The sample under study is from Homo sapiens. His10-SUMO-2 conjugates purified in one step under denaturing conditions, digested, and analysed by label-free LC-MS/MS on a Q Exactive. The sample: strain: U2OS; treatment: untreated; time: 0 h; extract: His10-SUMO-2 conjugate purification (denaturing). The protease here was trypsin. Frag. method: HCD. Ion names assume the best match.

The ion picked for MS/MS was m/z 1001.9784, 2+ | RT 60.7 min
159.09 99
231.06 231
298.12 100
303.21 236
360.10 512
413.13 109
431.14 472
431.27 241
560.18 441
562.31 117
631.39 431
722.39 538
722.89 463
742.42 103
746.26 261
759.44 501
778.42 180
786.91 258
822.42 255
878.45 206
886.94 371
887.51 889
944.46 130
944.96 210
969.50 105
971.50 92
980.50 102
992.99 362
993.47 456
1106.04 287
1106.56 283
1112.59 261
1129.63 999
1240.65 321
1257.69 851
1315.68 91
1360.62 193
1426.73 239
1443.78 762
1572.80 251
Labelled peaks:
* 303.21 = y2+ +RK
* 431.27 = y3+ +Q
* 631.39 = y5+ +SI
* 759.44 = y6+ +Q
* 887.51 = y7+ +Q
* 1129.63 = y9+ +EL
* 1257.69 = y10+ +Q
* 1443.78 = y11+ +W
* 722.39 = y11++
* 1572.80 = y12+ +E
* 786.91 = y12++
* 822.42 = y13++ +A
* 886.94 = y14++ +E
* 944.46 = y15++ +D
* 231.06 = b2+ +DD
* 360.10 = b3+ +E
* 431.14 = b4+ +A
* 560.18 = b5+ +E
* 746.26 = b6+ +W
* 742.42 = y6-NH3+
* 1112.59 = y9-NH3+
* 1240.65 = y10-NH3+
* 1426.73 = y11-NH3+
* 878.45 = y14-NH3++
* 413.13 = b4-H2O+
* 993.47 = precursor-NH3++
* 159.09 = imm W
* 944.96 = y15++ 13C
Plausible peptides:
1) DDEAEWQELQQSIQRK, probability 0.99
Modifications: none
Mass error: +1.5 ppm
Matched intensity: 82%
Protein's organism: Homo sapiens
Measured neutral mass: 2001.942 Da
Residues whose order the peaks leave open: E8-L9, S12-I13, R15-K16